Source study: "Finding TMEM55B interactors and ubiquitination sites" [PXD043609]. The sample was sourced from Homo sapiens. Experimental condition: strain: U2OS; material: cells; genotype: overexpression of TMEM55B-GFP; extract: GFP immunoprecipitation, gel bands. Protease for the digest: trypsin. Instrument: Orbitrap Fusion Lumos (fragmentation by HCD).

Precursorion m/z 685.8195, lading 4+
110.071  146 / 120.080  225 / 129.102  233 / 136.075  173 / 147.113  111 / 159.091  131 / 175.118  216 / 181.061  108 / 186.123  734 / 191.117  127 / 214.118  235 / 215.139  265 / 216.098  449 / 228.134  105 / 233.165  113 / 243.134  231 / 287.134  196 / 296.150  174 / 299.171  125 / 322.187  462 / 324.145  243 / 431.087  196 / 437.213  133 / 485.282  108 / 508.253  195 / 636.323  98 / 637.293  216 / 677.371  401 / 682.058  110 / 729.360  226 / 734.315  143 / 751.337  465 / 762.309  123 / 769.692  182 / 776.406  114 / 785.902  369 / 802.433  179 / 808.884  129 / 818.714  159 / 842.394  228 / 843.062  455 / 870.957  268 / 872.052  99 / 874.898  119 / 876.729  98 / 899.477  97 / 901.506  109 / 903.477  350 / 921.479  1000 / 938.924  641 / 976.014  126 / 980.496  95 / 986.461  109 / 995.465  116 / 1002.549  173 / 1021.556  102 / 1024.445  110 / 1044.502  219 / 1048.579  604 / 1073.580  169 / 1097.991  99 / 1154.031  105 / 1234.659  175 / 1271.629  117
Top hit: LEELKDGAEWSRDSMEINEADFR (90%)
Modified residues: none
Molecular formula: C116H178N32O43S
Calculated monoisotopic mass: 2739.2446 Da
Cleavages seen: 9 of 22
Protein's organism: Homo sapiens
Stretches of unproven order: L1-E2, E3-S14, M15-E16
Fragment assignments: 120.080 imm F | 159.091 imm W | 175.118 y1 | 215.139 a2 | 243.134 b2 | 322.187 y2 | 437.213 y3 | 508.253 y4 | 637.293 y5 | 734.315 y6-NH3 | 751.337 y6 | 808.884 b14++ | 938.924 b16++ | 986.461 b17-H2O++ | 995.465 b17++